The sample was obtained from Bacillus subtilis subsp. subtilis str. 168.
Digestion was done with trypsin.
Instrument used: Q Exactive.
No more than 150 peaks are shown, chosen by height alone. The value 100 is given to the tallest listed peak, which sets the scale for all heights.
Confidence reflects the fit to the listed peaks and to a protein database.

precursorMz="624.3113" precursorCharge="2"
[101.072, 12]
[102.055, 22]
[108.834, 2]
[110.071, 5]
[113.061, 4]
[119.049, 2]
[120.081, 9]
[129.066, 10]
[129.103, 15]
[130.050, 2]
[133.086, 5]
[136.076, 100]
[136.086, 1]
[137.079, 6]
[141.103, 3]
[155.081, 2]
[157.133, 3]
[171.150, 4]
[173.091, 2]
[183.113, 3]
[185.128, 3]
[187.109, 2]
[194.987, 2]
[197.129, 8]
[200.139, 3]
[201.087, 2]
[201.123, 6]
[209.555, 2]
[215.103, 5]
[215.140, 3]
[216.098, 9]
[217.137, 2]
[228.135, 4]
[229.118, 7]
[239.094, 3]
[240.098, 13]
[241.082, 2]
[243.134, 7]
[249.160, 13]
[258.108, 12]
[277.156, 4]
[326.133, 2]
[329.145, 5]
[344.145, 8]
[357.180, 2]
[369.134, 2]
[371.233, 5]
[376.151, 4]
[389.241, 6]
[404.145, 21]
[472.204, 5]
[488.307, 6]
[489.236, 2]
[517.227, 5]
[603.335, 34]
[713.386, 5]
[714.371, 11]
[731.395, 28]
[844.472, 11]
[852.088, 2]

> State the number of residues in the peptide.
Number of residues: 10.

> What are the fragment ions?
101.072,imm Q
102.055,imm E
129.103,y1-18
136.076,imm Y
137.079,imm Y iso1
187.109,internal-DV-28
201.123,internal-VE-28
215.103,internal-DV
215.140,internal-EL-28
229.118,internal-VE
241.082,b2
243.134,internal-EL
249.160,internal-YL-28
277.156,internal-YL
326.133,internal-DVE-18
344.145,internal-DVE
357.180,internal-LQD
371.233,y3-18
376.151,a3
389.241,y3
404.145,b3
472.204,internal-QDVE
488.307,y4
489.236,a4
517.227,b4
603.335,y5
713.386,y6-18
714.371,y6-17
731.395,y6
844.472,y7

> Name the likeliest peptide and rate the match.
1. [Gln->pyro-Glu]-QEYLQDVELK (99%)

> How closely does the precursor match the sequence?
Error in ppm: -0.1 (calculated m/z 624.3113).

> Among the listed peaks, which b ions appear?
b2, b3 and b4.

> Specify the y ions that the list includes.
y3, y4, y5, y6 and y7.